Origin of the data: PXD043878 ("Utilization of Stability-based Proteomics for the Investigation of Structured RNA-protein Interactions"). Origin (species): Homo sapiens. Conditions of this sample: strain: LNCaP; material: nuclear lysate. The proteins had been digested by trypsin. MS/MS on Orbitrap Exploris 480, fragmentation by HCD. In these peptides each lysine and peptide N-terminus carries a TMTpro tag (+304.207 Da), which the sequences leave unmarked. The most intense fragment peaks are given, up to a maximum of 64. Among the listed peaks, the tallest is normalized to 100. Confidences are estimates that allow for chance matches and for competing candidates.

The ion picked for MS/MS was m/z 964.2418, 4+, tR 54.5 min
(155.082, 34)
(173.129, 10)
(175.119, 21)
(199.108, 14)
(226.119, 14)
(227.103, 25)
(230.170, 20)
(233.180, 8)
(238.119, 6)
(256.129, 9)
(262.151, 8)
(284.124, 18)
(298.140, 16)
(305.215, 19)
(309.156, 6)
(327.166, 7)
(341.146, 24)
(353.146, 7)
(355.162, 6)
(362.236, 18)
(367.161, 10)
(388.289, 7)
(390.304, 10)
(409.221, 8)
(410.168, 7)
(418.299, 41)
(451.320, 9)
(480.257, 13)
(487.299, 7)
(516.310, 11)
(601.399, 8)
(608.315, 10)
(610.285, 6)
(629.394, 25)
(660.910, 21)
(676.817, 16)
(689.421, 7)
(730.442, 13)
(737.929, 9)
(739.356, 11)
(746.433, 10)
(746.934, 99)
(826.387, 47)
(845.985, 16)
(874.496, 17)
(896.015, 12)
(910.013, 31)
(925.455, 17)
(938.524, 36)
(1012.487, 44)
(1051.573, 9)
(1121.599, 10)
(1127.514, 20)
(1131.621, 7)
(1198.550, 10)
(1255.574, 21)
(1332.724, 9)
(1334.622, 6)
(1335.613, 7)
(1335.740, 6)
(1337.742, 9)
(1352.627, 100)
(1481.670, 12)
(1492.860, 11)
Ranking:
* GPGITGTKGDPTGAGPEASLEPGADSVSMQAFSR | 99%
Monoisotopic mass: 3852.9449 Da; Error: -1.8 ppm; Explained intensity: 81%; Observed mass: 3852.938 Da; Residues whose order the peaks leave open: P2-G3, G6-K8, P11-T12, P16-E17, A18-L20
Peak labels: 175.12: y1 +R; 262.15: y2 +S; 409.22: y3 +F; 480.26: y4 +A; 608.32: y5 +Q; 739.36: y6 +M; 826.39: y7 +S; 925.46: y8 +V; 1012.49: y9 +S; 1127.51: y10 +D; 1198.55: y11 +A; 1255.57: y12 +G; 1352.63: y13 +P; 676.82: y13^2+; 1481.67: y14 +E; 362.24: b1 +G; 516.31: b3 +PG; 629.39: b4 +I; 730.44: b5 +T; 660.91: b8^2+ +GTK; 689.42: b9^2+ +G; 1492.86: b10 +D; 746.93: b10^2+; 845.99: b12^2+ +PT; 874.50: b13^2+ +G; 910.01: b14^2+ +A; 938.52: b15^2+ +G; 1051.57: b17^2+ +PE; 1334.62: y13-H2O; 737.93: b10-H2O^2+; 1121.60: b19-H2O^2+; 601.40: a4; 155.08: int. PG; 199.11: int. PT; 226.12: int. AGP; 227.10: int. PE; 238.12: int. PTG-H2O; 256.13: int. PTG; 284.12: int. GPE; 298.14: int. PEA; 327.17: int. PTGA; 341.15: int. PGAD; 355.16: int. AGPE; 305.22: tag ion